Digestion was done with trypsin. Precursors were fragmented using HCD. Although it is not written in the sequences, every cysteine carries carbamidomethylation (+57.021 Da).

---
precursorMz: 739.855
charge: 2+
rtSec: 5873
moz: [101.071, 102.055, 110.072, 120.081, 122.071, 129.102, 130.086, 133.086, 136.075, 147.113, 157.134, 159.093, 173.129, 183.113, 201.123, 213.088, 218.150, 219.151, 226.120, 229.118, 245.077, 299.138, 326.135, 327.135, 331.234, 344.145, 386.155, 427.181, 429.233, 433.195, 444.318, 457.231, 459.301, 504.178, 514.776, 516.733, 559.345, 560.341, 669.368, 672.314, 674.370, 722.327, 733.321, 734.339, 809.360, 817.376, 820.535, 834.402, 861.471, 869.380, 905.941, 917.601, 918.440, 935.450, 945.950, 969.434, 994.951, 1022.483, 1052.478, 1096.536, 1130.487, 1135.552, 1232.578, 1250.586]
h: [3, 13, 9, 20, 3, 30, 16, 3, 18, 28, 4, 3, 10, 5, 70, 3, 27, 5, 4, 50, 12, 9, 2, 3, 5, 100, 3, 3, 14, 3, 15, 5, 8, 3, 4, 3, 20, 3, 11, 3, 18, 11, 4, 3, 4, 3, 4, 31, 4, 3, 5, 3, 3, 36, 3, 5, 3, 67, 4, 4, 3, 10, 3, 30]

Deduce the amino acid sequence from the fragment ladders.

The 2+ precursor at m/z 739.855 corresponds to a neutral mass of 1477.695 Da.

y-ion ladder, read starting at the C-terminus, from H2O plus a proton (19.018):
y1 147.113: +128.095 = K
y2 218.150: +71.037 = A
y3 331.234: +113.084 = L/I
y4 444.318: +113.084 = L/I
y5 559.345: +115.027 = D
y6 674.370: +115.025 = perhaps D
y7 834.402: +160.032 = C(+57.02)
y8 935.450: +101.048 = T
y9 1022.483: +87.033 = S
y11 1250.586: +228.103 = maybe D + L/I, or E + V, or M + P, or N + N; order not shown
Difference between MH+ and the last y ion: 228.12 = maybe D + L/I, or E + V; order not shown

The b series is read from the N-terminus and starts from a proton (1.007):
b2 229.118: +228.111 = maybe D + L/I, or E + V, or M + P; order not shown
b3 344.145: +115.027 = D
b4 457.231: +113.086 = L/I

So far the sequence reads [228.111]DLSTC[115.025]DLLAK, with masses in place of the unread parts. Read L as L or I.

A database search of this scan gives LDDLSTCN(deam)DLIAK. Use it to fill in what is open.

228.111 = LD (calculated 228.111)
115.025 = N(deam) (calculated 115.027)
Calculated mass 1477.697 Da; observed 1477.695 Da.

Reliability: 0.99
Peak identities:
b3 344.145
a2 201.123
y9 1022.483
b2 229.118
y8 935.450
y7 834.402
y1-18 129.102
y11 1250.586
y1 147.113
y2 218.150
y5 559.345
y6 674.370
y1-17 130.086
y4 444.318
a4 429.233
y3 331.234
b4 457.231
y2 M+1 219.151
y7-17 817.376
y11-18 1232.578
internal CN(deam)DL 504.178
b3-18 326.135